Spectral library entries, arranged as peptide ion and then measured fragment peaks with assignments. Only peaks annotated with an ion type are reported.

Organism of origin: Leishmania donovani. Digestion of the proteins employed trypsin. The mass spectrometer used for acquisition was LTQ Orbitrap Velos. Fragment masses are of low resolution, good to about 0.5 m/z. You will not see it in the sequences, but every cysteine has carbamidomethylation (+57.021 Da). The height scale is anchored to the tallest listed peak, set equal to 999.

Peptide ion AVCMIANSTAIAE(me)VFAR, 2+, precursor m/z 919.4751
393.23 574 y3
492.36 601 y4
635.31 686 y5
646.34 110 b6
706.37 999 y6
707.48 132 y6 M+1
760.42 243 b7
819.55 306 y7
847.40 387 b8
890.48 418 y8
991.64 351 y9
1001.46 170 b10-H2O
1019.42 161 b10
1078.64 398 y10
1104.72 76 a11
1114.55 242 b11-H2O
1132.58 519 b11
1192.61 610 y11
1193.61 118 y11 M+1
1263.70 443 y12
1328.73 244 b13-H2O
1346.68 234 b13
1359.73 105 y13-NH3
1376.71 114 y13
1445.62 239 b14
1507.79 112 y14
Reliability: 0.90

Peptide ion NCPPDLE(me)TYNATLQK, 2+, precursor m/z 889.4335
258.01 126 b2-NH3
489.30 112 y4
697.34 135 b6
752.83 662 y13(2+)
832.43 264 y14(2+)
840.33 88 b7
938.58 368 y8
1081.52 999 y9
1194.58 362 y10
1390.58 140 b12
1406.70 101 y12
1503.74 447 y13
Reliability: 0.90